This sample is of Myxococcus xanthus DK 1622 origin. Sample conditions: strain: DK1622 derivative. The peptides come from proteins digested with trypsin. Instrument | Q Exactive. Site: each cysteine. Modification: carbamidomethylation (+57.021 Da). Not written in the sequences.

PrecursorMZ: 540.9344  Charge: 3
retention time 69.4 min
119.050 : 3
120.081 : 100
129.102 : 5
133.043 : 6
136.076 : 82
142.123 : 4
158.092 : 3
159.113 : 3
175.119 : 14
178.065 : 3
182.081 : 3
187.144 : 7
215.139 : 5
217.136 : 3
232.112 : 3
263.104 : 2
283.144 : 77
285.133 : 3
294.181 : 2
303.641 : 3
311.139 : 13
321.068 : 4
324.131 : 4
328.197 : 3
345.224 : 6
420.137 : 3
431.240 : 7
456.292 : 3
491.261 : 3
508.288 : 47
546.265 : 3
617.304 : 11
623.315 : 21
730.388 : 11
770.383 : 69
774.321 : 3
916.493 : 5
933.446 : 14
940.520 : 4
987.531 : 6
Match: LTCCVASVIADHFK 99%
PTMs: only the fixed ones
Molecular formula: C70H113N19O21S2
Bonds covered: 8 of 13
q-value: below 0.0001
Protein: Peptidase, M20 (Glutamate carboxypeptidase) family (MXAN_0543, Q1DEW1)
Residues: 512-525
Species: Myxococcus xanthus
Observed mass: 1619.781 Da
Order not fixed by the main ion series: L1-T2, C3-V5, S7-V8, F13-K14
Labelled peaks: 120.08 [imm. F], 129.10 [y1-H2O+], 133.04 [imm. C(cam)], 187.14 [a2+], 215.14 [b2+], 294.18 [y2+], 324.13 [internal-ADH], 420.14 [internal-CCV], 431.24 [y3+], 546.27 [y4+], 617.30 [y5+], 730.39 [y6+], 774.32 [b7-H2O+], 916.49 [y8+], 987.53 [y9+]
Further peaks fit a co-eluting peptide: FYFDYGLR, charge 2, m/z 540.76; its peaks: 175.12 [y1+], 311.14 [b2+], 345.22 [y3+], 508.29 [y4+], 623.32 [y5+], 770.38 [y6+], 933.45 [y7+]